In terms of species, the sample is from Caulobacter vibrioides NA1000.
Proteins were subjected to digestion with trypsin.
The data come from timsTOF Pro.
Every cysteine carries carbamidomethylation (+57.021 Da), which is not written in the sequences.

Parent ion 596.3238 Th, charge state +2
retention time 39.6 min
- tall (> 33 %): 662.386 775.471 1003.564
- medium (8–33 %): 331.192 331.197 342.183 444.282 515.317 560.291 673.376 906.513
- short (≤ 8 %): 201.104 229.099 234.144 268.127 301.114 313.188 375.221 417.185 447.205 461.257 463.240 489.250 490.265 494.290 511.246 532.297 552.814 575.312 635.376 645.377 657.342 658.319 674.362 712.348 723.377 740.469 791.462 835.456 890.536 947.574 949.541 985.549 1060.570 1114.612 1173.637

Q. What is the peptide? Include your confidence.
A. STPMIFAIPSK (prob. 0.99)

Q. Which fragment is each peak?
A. y9 = 1003.564; y6 = 662.386; y7 = 775.471; y3 = 331.197; int. PMIFA = 560.291; y8 = 906.513; int. PMIFAI = 673.376; y4 = 444.282; y5 = 515.317; int. PMI = 342.183; int. PM = 229.099; y3-H2O = 313.188; int. PMIF = 489.250; int. MIFA = 463.240; int. PM-CO = 201.104; y10(2+) = 552.814; y2 = 234.144; b4 = 417.185; b3-H2O = 268.127; y9-H2O = 985.549
Likely interfering peptide: DAGGVGVFIIDK (2+, m/z 595.82): b4 = 301.114; y3 = 375.221; y5 = 635.376; y7 = 791.462; y8 = 890.536